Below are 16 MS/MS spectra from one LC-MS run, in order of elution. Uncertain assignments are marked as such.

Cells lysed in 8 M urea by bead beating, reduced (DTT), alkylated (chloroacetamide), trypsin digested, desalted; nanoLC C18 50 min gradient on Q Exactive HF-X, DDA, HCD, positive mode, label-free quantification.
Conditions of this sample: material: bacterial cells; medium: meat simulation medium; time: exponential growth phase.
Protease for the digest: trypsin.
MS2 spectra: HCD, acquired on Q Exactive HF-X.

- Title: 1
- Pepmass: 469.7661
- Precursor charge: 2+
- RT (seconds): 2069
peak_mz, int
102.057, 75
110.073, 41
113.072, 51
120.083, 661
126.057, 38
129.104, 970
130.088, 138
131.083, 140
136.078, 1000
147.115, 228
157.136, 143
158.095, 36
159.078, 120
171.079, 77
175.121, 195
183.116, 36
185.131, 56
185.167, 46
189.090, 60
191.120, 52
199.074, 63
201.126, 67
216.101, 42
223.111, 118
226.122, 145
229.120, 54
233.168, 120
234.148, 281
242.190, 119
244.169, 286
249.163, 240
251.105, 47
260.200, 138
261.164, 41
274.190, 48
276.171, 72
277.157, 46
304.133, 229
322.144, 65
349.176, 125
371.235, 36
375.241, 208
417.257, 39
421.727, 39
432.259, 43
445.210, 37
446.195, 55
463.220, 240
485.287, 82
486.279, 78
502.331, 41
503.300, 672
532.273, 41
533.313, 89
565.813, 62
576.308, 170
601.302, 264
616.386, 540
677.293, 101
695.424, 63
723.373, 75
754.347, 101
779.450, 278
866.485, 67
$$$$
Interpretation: ASYIQTVR picked at isotope +1
Estimated probability: 0.99
Formula: C41H68N12O13 | Matched intensity: 38%
Ion assignments:
y1: 175.121
y2: 274.190
y3: 375.241
y4: 503.300
y5: 616.386
y6: 779.450
y7: 866.485
b2: 159.078
b3: 322.144
y1-NH3: 158.095
y4-H2O: 485.287
y4-NH3: 486.279
b3-H2O: 304.133
a2: 131.083
Imm-Y: 136.078

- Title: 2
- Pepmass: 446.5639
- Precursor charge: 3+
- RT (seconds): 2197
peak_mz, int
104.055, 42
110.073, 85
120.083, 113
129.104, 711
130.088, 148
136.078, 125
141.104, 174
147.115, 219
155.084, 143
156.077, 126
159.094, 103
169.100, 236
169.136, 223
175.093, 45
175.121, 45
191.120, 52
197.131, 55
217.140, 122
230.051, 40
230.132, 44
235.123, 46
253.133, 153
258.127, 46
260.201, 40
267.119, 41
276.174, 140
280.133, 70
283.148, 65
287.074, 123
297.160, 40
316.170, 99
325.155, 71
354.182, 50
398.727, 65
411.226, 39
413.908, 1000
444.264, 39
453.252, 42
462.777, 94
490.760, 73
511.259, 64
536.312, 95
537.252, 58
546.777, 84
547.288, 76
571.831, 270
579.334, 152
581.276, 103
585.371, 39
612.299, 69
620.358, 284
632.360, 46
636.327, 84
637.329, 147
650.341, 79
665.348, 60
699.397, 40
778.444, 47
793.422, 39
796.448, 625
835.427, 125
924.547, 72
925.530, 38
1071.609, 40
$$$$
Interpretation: IMAWSDKSDGVK picked at isotope +1
Estimated probability: 0.95
Formula: C58H93N15O19S | Matched intensity: 23%
Ion assignments:
y1: 147.115
y8: 835.427
y9^2+: 511.259
y10^2+: 546.777
y11^2+: 612.299
b3: 316.170
y1-H2O: 129.104
y1-NH3: 130.088
b10-H2O^2+: 537.252
a2: 217.140
Imm-M: 104.055
Imm-W: 159.094

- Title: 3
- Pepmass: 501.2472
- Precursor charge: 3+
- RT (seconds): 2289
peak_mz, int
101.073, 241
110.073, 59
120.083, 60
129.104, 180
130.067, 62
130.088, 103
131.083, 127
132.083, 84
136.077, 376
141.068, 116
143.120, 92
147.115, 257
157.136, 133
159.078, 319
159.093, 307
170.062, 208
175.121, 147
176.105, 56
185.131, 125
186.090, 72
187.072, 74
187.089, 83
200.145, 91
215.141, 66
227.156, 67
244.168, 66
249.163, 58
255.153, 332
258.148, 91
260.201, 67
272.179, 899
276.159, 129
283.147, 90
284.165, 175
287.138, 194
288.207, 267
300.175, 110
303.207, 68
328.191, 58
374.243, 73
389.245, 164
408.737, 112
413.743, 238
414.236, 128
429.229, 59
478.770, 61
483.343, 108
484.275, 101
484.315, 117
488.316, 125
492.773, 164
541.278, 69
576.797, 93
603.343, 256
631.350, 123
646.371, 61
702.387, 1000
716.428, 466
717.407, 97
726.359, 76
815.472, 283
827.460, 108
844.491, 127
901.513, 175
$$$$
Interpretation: ADYANQLH[Carbamidomethyl]EDLR
Estimated probability: 0.30
Close rivals: other (0.70)
Ion assignments:
y1: 175.121
y2: 288.207
y5: 726.359
y8^2+: 541.278
y9^2+: 576.797
b2: 187.072
a2: 159.078
Imm-Q: 101.073
Imm-H: 110.073
Imm-Y: 136.077

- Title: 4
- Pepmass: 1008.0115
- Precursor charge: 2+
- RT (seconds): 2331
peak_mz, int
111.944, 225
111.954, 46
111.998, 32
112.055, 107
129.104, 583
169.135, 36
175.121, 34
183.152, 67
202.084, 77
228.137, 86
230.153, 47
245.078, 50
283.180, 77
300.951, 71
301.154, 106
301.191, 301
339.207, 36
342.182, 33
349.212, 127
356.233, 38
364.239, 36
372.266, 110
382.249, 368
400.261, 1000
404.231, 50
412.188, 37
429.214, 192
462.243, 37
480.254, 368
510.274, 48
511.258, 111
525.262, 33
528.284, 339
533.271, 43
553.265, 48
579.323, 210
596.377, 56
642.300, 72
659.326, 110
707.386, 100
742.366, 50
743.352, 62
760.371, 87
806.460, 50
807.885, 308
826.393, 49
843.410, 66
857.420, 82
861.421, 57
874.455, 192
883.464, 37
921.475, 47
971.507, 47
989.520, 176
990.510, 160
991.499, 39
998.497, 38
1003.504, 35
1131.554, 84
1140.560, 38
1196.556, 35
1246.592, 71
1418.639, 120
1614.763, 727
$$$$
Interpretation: ATKVPVGDDQEPMLEQTR picked at isotope +1
Estimated probability: 0.99
Formula: C84H140N24O31S | Matched intensity: 48%
Ion assignments:
y1: 175.121
y3: 404.231
y4: 533.271
y7: 874.455
y8: 1003.504
y9: 1131.554
y10: 1246.592
y12: 1418.639
y14: 1614.763
y14^2+: 807.885
y15^2+: 857.420
y16^2+: 921.475
b3: 301.191
b4: 400.261
b9: 883.464
b11: 1140.560
y6-NH3: 760.371
b3-H2O: 283.180
b4-H2O: 382.249
b16-NH3^2+: 861.421
a4: 372.266
precursor-H2O^2+: 998.497
int(TK): 230.153

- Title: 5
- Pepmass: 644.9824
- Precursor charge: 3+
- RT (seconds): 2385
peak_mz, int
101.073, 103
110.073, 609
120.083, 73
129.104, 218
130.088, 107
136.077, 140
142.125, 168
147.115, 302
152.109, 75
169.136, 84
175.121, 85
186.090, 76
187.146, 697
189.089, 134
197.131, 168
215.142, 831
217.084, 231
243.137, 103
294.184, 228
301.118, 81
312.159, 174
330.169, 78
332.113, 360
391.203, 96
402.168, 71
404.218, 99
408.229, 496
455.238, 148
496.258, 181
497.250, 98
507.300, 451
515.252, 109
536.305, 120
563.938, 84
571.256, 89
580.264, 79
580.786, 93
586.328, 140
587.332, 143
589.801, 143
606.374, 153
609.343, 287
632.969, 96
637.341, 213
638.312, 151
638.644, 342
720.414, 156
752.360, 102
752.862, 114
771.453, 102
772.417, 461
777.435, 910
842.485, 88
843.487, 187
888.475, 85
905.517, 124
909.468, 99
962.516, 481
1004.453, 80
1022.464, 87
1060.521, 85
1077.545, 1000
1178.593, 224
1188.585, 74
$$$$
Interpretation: ELANHDENVHYISFSR picked at isotope +2
Estimated probability: 0.90
Formula: C84H123N25O28 | Matched intensity: 27%
Ion assignments:
y1: 175.121
y4: 496.258
y5: 609.343
y7: 909.468
y7^2+: 455.238
y12^2+: 752.360
b2: 243.137
b9: 1022.464
b10^2+: 580.264
b9-H2O: 1004.453
b10-H2O^2+: 571.256
a2: 215.142
precursor-H2O^3+: 638.312
precursor-NH3^3+: 638.644
Imm-H: 110.073
Imm-F: 120.083
Imm-Y: 136.077
y12^2+ isotope: 752.862

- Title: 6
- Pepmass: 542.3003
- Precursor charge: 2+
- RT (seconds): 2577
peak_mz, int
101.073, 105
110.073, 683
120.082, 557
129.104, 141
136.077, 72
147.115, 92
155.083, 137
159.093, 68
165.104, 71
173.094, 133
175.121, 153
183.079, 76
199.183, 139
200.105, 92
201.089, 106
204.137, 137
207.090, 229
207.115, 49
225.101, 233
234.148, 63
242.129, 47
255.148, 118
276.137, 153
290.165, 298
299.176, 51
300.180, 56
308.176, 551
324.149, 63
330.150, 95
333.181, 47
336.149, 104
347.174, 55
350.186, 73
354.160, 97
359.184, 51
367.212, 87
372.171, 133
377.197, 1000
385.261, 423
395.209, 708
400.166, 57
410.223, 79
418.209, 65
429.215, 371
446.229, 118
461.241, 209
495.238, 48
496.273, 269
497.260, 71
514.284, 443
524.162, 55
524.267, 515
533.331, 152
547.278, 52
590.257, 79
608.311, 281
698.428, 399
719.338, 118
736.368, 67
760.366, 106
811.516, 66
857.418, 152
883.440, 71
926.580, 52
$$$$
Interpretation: IIPGLGDAGDR
Estimated probability: 0.85
Close rivals: other (0.15)
Formula: C46H78N14O16 | Matched intensity: 12% | Peptide ends: one end was not made by the enzyme
Ion assignments:
y1: 175.121
y3: 347.174
y4: 418.209
y6: 590.257
y8: 760.366
y9: 857.418
y9^2+: 429.215
y3-NH3: 330.150
y8-NH3^2+: 372.171
a2: 199.183

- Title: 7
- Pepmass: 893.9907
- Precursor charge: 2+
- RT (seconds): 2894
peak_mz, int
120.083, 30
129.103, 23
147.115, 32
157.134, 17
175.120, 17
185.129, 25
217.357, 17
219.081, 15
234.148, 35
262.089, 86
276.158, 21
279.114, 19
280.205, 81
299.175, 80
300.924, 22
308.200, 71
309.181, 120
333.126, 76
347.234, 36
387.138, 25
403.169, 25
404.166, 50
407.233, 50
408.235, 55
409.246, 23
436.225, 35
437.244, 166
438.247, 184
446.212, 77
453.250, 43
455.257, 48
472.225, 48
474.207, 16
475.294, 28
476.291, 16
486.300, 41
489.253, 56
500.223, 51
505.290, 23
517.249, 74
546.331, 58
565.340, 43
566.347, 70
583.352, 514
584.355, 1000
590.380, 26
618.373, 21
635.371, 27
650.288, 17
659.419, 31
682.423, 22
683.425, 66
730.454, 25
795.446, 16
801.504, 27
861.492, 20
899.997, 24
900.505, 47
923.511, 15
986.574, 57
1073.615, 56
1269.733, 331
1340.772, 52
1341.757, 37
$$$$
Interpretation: ALNM[Oxidation]APVSGQAALAQLSK picked at isotope +1
Estimated probability: 0.99
Formula: C76H132N22O25S | Matched intensity: 29%
Ion assignments:
y1: 147.115
y2: 234.148
y3: 347.234
y4: 475.294
y5: 546.331
y6: 659.419
y7: 730.454
y10: 986.574
y11: 1073.615
y13: 1269.733
y13^2+: 635.371
y14: 1340.772
b2: 185.129
b3: 299.175
b4: 446.212
b5: 517.249
y1-H2O: 129.103
b5-CH4SO: 453.250
b5-NH3: 500.223
a2: 157.134
a5: 489.253
precursor-CH4SO^2+: 861.492
int(NM[Oxidation]A): 333.126

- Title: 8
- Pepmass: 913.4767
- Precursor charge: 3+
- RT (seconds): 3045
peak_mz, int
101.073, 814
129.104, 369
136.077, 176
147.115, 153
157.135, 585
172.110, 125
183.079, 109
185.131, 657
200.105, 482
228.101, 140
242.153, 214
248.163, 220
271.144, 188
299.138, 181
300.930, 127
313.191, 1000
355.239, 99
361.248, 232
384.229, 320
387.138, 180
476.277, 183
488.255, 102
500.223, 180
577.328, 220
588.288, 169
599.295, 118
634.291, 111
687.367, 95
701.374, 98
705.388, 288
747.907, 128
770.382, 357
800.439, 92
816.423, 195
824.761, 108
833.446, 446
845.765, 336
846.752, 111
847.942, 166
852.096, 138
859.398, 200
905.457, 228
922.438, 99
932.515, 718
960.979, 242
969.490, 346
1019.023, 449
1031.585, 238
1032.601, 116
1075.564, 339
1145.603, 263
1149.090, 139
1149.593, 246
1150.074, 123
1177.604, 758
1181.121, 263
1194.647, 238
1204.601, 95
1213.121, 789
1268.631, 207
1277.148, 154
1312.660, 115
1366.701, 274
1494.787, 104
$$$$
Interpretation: IAQAGM[Oxidation]LVQDAEKGDYVVQQTDLTK picked at isotope +1
Estimated probability: 0.99
Formula: C117H193N31O42S | Matched intensity: 81%
Ion assignments:
y1: 147.115
y2: 248.163
y3: 361.248
y4: 476.277
y5: 577.328
y6: 705.388
y7: 833.446
y8: 932.515
y9: 1031.585
y10: 1194.647
y12: 1366.701
y13: 1494.787
y13^2+: 747.907
y15^2+: 847.942
y16^2+: 905.457
y17^2+: 969.490
y18^2+: 1019.023
y19^2+: 1075.564
y20^2+: 1149.090
y21^2+: 1177.604
y22^2+: 1213.121
y23^2+: 1277.148
y24^2+: 1312.660
b2: 185.131
b3: 313.191
b4: 384.229
b6: 588.288
b7: 701.374
b8: 800.439
y1-H2O: 129.104
y7-NH3: 816.423
y17-NH3^2+: 960.979
y21-CH4SO^2+: 1145.603
y22-CH4SO^2+: 1181.121
y22-NH3^2+: 1204.601
y23-NH3^2+: 1268.631
a2: 157.135
int(AQ-CO): 172.110
int(AQ): 200.105
int(AQA): 271.144
Imm-Q: 101.073
Imm-Y: 136.077
y20^2+ isotope: 1149.593

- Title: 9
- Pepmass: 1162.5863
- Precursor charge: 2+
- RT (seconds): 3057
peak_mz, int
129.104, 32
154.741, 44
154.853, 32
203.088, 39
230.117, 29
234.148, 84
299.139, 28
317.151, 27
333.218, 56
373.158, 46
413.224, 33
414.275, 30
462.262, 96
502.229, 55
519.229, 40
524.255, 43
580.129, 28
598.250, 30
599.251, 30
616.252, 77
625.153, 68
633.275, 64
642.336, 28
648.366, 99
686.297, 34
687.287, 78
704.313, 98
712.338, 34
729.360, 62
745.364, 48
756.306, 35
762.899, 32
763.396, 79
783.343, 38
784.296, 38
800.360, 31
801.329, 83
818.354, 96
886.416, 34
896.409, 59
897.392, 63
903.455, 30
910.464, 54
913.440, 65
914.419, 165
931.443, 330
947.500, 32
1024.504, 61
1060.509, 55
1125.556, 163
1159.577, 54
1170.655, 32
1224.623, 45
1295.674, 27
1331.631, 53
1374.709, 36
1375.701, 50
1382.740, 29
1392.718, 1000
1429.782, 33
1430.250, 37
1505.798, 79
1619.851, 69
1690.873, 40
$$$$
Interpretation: AMSTQNANIPAVTNFDSVEVSK picked at isotope +1
Estimated probability: 0.99
Formula: C98H159N27O36S | Matched intensity: 73%
Ion assignments:
y2: 234.148
y3: 333.218
y4: 462.262
y6: 648.366
y7: 763.396
y8: 910.464
y9: 1024.504
y10: 1125.556
y11: 1224.623
y12: 1295.674
y13: 1392.718
y14: 1505.798
y15: 1619.851
y16: 1690.873
b2: 203.088
b5: 519.229
b6: 633.275
b7: 704.313
b8: 818.354
b9: 931.443
y1-H2O: 129.104
y13-H2O: 1374.709
y13-NH3: 1375.701
b4-H2O: 373.158
b6-NH3: 616.252
b7-H2O: 686.297
b7-NH3: 687.287
b8-NH3: 801.329
b9-H2O: 913.440
b9-NH3: 914.419
int(TQ): 230.117
int(STQ-H2O): 299.139
int(STQ): 317.151

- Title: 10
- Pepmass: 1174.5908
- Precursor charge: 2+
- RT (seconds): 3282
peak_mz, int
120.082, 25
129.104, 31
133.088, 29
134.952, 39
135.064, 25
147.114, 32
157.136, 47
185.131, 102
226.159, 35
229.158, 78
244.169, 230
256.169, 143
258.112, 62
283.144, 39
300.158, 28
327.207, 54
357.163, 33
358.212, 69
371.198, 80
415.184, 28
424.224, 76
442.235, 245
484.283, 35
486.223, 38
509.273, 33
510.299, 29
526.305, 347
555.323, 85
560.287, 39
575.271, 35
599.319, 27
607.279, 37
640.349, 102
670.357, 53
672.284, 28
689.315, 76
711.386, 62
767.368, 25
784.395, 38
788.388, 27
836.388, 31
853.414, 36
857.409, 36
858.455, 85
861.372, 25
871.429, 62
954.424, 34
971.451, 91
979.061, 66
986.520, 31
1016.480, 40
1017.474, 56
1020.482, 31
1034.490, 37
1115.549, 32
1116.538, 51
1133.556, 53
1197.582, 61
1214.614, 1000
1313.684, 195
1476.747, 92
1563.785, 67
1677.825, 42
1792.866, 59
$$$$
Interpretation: ALAADIDNSYVPMQFANPANPK picked at isotope +1
Estimated probability: 0.99
Formula: C104H159N27O33S | Matched intensity: 84%
Ion assignments:
y1: 147.114
y2: 244.169
y3: 358.212
y5: 526.305
y6: 640.349
y7: 711.386
y8: 858.455
y9: 986.520
y11: 1214.614
y12: 1313.684
y13: 1476.747
y14: 1563.785
y15: 1677.825
y16: 1792.866
b2: 185.131
b3: 256.169
b4: 327.207
b5: 442.235
b6: 555.323
b8: 784.395
b9: 871.429
b10: 1034.490
b11: 1133.556
y1-H2O: 129.104
y2-H2O: 226.159
y5-NH3: 509.273
y11-NH3: 1197.582
b5-H2O: 424.224
b8-NH3: 767.368
b9-H2O: 853.414
b10-H2O: 1016.480
b10-NH3: 1017.474
b11-H2O: 1115.549
b11-NH3: 1116.538
a2: 157.136
int(AAD): 258.112
int(ANP): 283.144
int(ADI): 300.158
int(PMQ): 357.163
int(LAAD): 371.198
int(ADID): 415.184
int(PMQFA): 575.271
int(PMQFAN): 689.315
Imm-F: 120.082

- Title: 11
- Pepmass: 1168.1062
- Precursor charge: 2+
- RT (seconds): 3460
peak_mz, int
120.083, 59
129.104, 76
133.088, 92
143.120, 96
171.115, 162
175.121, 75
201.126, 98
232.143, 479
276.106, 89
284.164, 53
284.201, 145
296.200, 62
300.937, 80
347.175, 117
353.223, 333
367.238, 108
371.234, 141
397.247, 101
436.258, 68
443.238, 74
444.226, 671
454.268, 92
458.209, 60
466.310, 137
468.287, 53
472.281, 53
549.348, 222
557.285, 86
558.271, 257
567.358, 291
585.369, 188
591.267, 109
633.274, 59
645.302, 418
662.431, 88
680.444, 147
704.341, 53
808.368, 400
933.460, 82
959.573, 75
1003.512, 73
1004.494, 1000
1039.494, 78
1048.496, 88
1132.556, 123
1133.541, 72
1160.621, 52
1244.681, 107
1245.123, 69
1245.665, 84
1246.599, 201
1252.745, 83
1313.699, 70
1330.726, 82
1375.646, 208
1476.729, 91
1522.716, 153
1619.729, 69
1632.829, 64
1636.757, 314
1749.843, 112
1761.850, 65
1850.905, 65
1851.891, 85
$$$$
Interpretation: AVLSLTINFENQPVYSNPN[Deamidated]GR picked at isotope +1
Estimated probability: 0.90
Formula: C103H160N28O34 | Matched intensity: 71%
Ion assignments:
y1: 175.121
y2: 232.143
y3: 347.175
y4: 444.226
y5: 558.271
y6: 645.302
y7: 808.368
y9: 1004.494
y10: 1132.556
y11: 1246.599
y12: 1375.646
y13: 1522.716
y14: 1636.757
y15: 1749.843
y16: 1850.905
b2: 171.115
b3: 284.201
b4: 371.234
b6: 585.369
b9: 959.573
b12: 1330.726
y14-NH3: 1619.729
b4-H2O: 353.223
b5-H2O: 466.310
b6-H2O: 567.358
b7-H2O: 680.444
b12-NH3: 1313.699
a2: 143.120
int(LS): 201.126
Imm-F: 120.083

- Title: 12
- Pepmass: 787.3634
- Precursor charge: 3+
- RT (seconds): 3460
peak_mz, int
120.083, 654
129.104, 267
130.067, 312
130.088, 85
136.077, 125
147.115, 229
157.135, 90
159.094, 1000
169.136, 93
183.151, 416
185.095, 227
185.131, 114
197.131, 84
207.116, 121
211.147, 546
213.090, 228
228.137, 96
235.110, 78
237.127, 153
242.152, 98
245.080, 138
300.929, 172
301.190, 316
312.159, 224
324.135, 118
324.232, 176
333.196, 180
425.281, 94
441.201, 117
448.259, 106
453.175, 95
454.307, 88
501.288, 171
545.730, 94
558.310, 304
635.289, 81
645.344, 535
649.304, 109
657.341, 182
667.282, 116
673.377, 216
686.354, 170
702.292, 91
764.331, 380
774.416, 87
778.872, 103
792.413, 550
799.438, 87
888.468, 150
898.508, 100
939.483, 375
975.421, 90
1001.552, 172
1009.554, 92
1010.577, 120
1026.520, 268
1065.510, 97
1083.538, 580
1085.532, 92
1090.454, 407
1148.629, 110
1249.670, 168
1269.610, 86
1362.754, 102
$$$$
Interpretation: DPVEGHEPNN[Deamidated]WGSFFSGPAWK picked at isotope +1
Estimated probability: 0.80
Close rivals: DPVEGHEPN[Deamidated]NWGSFFSGPAWK picked at isotope +1 (0.10)
Ion assignments under the best match:
y1: 147.115
y2: 333.196
y4: 501.288
y5: 558.310
y6: 645.344
y7: 792.413
y8: 939.483
y9: 1026.520
y10: 1083.538
y11: 1269.610
b2: 213.090
b3: 312.159
b4: 441.201
b6: 635.289
b7: 764.331
b9: 975.421
b10: 1090.454
b10^2+: 545.730
b12^2+: 667.282
y1-H2O: 129.104
y1-NH3: 130.088
b13-NH3^2+: 702.292
a2: 185.095
int(PV-CO): 169.136
int(PV): 197.131
int(SF-CO): 207.116
int(SF): 235.110
int(EGH): 324.135
int(EGHE): 453.175
int(PVEGHE): 649.304
Imm-F: 120.083
Imm-W: 159.094

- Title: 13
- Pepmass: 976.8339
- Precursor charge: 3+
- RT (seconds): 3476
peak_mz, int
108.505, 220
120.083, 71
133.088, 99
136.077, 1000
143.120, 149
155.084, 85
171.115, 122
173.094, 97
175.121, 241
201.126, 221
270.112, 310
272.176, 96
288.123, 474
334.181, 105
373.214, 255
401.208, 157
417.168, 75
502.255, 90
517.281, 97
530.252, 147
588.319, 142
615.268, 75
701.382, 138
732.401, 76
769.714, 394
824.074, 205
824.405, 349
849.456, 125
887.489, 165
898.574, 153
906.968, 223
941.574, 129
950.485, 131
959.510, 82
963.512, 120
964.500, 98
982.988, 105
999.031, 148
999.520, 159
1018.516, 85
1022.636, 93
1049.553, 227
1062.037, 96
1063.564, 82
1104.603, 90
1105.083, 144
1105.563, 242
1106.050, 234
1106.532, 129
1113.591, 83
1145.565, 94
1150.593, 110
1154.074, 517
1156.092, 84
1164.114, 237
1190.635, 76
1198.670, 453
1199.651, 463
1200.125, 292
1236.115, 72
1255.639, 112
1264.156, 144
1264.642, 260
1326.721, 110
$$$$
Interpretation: ATDIEATQTALN[Deamidated]SFHQPTIWLAGGLDR picked at isotope +1
Estimated probability: 0.90
Formula: C129H199N35O43 | Matched intensity: 40%
Ion assignments:
y1: 175.121
y5: 517.281
y6: 588.319
y8: 887.489
y11: 1198.670
y12: 1326.721
y13^2+: 732.401
y15^2+: 849.456
y16^2+: 906.968
y17^2+: 963.512
y18^2+: 999.031
y19^2+: 1049.553
y20^2+: 1113.591
y21^2+: 1164.114
y23^2+: 1264.156
b2: 173.094
b3: 288.123
b4: 401.208
b5: 530.252
y20-NH3^2+: 1105.083
y22-H2O^2+: 1190.635
y23-NH3^2+: 1255.639
b2-H2O: 155.084
b3-H2O: 270.112
a4: 373.214
a5: 502.255
Imm-F: 120.083

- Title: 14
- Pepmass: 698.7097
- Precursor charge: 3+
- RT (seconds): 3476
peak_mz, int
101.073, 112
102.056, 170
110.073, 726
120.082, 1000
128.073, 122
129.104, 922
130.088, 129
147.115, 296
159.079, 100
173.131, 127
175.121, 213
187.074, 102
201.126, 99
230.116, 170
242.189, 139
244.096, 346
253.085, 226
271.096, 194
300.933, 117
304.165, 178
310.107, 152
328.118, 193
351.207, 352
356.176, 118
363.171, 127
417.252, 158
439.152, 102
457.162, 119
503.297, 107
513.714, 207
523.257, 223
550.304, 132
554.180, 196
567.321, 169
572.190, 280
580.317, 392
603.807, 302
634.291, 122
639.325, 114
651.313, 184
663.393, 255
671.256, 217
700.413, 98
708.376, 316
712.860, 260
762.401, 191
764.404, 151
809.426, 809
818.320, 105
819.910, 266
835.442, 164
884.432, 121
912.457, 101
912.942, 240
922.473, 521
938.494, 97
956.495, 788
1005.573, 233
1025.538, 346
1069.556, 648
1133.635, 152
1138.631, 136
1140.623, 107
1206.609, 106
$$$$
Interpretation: IKPDNN[Deamidated]LSAALFTQYLER
Estimated probability: 0.50
Close rivals: IKPDN[Deamidated]NLSAALFTQYLER (0.40)
Ion assignments under the best match:
y1: 175.121
y2: 304.165
y3: 417.252
y4: 580.317
y5: 708.376
y6: 809.426
y7: 956.495
y9: 1140.623
b2: 242.189
b10: 1025.538
b11: 1138.631
y7-H2O: 938.494
b5-H2O: 550.304
int(SAA): 230.116
Imm-Q: 101.073
Imm-E: 102.056
Imm-F: 120.082

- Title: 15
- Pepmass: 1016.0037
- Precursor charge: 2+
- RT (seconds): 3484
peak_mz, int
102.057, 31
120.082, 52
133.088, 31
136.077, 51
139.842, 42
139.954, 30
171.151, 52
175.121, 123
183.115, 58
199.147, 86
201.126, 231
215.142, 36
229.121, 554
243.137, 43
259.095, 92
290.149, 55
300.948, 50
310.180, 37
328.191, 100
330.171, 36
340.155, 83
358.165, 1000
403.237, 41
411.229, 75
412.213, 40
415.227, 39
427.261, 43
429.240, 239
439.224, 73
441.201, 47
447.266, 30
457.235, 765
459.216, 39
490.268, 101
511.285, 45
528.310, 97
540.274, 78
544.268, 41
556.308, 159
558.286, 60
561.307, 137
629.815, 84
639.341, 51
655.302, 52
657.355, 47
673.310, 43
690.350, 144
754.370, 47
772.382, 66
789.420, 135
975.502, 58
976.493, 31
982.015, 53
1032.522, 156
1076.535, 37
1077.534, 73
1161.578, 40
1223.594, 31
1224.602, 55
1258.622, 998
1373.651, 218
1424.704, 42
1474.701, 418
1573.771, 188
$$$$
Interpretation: VEEVVTDPEGWVEASIDR picked at isotope +1
Estimated probability: 0.99
Formula: C88H136N22O33 | Matched intensity: 84%
Ion assignments:
y1: 175.121
y2: 290.149
y3: 403.237
y4: 490.268
y5: 561.307
y6: 690.350
y7: 789.420
y8: 975.502
y9: 1032.522
y10: 1161.578
y11: 1258.622
y11^2+: 629.815
y12: 1373.651
y13: 1474.701
y14: 1573.771
b2: 229.121
b3: 358.165
b4: 457.235
b5: 556.308
b6: 657.355
b7: 772.382
b3-H2O: 340.155
b4-H2O: 439.224
b6-H2O: 639.341
b7-H2O: 754.370
a2: 201.126
a3: 330.171
a4: 429.240
a5: 528.310
int(VV-CO): 171.151
int(VV): 199.147
int(EE): 259.095
int(EVV-H2O): 310.180
int(EVV): 328.191
int(VVTD): 415.227
Imm-E: 102.057

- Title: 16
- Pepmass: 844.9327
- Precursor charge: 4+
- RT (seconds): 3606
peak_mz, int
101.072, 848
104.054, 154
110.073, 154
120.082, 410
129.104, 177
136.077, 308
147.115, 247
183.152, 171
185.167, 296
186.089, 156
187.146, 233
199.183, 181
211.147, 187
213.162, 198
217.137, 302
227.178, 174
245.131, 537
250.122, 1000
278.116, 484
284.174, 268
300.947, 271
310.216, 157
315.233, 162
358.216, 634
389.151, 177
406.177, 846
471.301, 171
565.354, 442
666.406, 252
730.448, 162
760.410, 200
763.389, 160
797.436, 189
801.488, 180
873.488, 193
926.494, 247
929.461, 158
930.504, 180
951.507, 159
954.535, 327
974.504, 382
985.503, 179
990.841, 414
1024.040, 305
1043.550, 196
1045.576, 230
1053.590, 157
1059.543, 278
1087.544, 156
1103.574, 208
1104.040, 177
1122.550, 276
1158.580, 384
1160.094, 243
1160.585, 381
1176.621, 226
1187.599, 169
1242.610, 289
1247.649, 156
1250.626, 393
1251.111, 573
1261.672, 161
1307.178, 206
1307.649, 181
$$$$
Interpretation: NYQPFLLGQAGTESLTHYLGMQEMTPALHK picked at isotope +1
Estimated probability: 0.85
Close rivals: other (0.15)
Formula: C151H231N39O45S2 | Matched intensity: 51%
Ion assignments:
y1: 147.115
y2: 284.174
y5: 565.354
y6: 666.406
y7: 797.436
y8: 926.494
y11: 1242.610
y20^2+: 1122.550
y23^2+: 1250.626
y24^2+: 1307.178
y27^3+: 990.841
b2: 278.116
b3: 406.177
b6: 763.389
b17^2+: 929.461
y1-H2O: 129.104
b3-NH3: 389.151
b9-H2O: 1043.550
b20-NH3^2+: 1087.544
a2: 250.122
int(PFL): 358.216
int(PFLL): 471.301
Imm-Q: 101.072
Imm-M: 104.054
Imm-H: 110.073
Imm-F: 120.082
Imm-Y: 136.077